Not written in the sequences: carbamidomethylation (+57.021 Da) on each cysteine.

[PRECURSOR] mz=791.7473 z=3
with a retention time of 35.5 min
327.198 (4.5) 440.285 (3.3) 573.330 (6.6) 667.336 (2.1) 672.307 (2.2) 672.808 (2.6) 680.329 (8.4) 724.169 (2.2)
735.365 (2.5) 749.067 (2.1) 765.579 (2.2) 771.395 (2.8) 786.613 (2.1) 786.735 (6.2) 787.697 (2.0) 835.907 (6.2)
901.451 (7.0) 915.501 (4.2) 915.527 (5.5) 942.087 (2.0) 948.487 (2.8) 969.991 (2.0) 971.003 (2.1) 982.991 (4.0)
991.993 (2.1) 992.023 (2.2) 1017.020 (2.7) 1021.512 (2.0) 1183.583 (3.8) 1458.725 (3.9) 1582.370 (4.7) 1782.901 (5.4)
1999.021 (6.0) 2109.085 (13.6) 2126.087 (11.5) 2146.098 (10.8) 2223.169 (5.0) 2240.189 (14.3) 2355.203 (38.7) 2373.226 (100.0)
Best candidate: QVLHCEALGVDHVGATLPTKID
P(correct): 90%
Calculated mass: 2372.2158 Da | Precursor mass error: +1.8 ppm | Explained intensity: 61% | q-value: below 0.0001 | From protein: tRNA uridine(34) hydroxylase (trhO, B8H3F9) | Position in protein: 294-315 | Taxon: Caulobacter vibrioides | Residues the ladder does not order: C5-H12, G14-L17, P18-T19, K20-I21
Matched peaks: 573.330 y5, 680.329 b12^2, 749.067 y21^3, 835.907 b16-NH3^2, 915.527 y9, 948.487 y18^2, 1017.020 y19^2, 1458.725 b13, 1782.901 b17-H2O, 1999.021 b19, 2109.085 b20-H2O, 2146.098 y20, 2223.169 b21-NH3, 2240.189 b21, 2373.226 prec

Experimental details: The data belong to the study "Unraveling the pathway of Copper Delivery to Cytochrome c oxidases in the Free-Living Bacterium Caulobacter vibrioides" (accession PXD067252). The origin of the sample is Caulobacter vibrioides NA1000. The study examines how Caulobacter vibrioides delivers copper to its aa3-type and cbb3-type cytochrome c oxidases, including the roles of the FixI ATPase, the PccA chaperone, CtaG and the outer membrane receptor TccA. Label-free proteomics compared whole-cell proteomes of wild type and Cu-trafficking or oxidase mutants, and of cells grown aerobically or microaerobically in PYE medium. Recorded for this sample: strain: NA1000; material: whole cells. Digestion enzyme: trypsin. Instrument of acquisition: timsTOF Pro.